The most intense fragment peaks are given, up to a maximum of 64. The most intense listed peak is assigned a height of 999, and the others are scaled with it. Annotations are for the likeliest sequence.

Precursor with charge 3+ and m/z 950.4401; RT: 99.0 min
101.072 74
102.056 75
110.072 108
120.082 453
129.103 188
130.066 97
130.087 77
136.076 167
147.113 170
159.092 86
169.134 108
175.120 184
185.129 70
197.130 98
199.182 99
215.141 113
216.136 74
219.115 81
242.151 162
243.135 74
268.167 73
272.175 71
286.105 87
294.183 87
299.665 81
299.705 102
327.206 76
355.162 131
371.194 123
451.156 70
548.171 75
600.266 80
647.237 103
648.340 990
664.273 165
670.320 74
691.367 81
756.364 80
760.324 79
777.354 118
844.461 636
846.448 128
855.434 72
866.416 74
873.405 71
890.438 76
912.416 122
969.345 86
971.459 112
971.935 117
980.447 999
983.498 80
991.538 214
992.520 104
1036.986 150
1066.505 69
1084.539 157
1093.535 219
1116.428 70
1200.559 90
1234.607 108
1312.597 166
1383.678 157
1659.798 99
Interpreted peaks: {"y1 +K": 147.113, "y2 +F": 294.183, "y5 +PEQ": 648.340, "y7 +PV": 844.461, "y8 +F": 991.538, "y10 +NE": 1234.607, "y17^2+": 980.447, "y18^2+ +I": 1036.986, "y19^2+ +L": 1093.535, "b4": 451.156, "b6 +NV": 664.273, "b7 +L": 777.354, "b8 +I": 890.438, "y1-H2O": 129.103, "y1-NH3": 130.087, "y17-H2O^2+": 971.459, "y17-NH3^2+": 971.935, "y19-H2O^2+": 1084.539, "b3-H2O": 286.105, "b5-NH3": 548.171, "b6-CH4SO": 600.266, "b6-NH3": 647.237, "b7-NH3": 760.324, "b8-NH3": 873.405, "internal PV-CO": 169.134, "internal PV": 197.130, "internal NVL": 327.206, "internal PEQ": 355.162, "immonium Q": 101.072, "immonium E": 102.056, "immonium F": 120.082}
Top hit: SSEM(ox)NVLIPTEGGDFNEFPVPEQFK and a sodium ion in place of a proton (+21.982 Da), position not fixed by the fragments
Confidence: tentative
Observed mass: 2848.298 Da

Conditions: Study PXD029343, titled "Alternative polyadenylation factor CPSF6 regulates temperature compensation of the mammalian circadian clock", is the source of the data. Sample: Homo sapiens. Cells lysed in 4% SDS, reduced/alkylated, acetone-precipitated, LysC/trypsin digested, SDB-RPS StageTip cleanup; 120-min gradient on 50-cm C18 column, nanoLC 1200 coupled to Q Exactive HF-X, data-dependent top-15, label-free quantification. Experimental condition: strain: U-2 OS; material: cells. Proteins were cut into peptides with trypsin. Precursors were fragmented using HCD.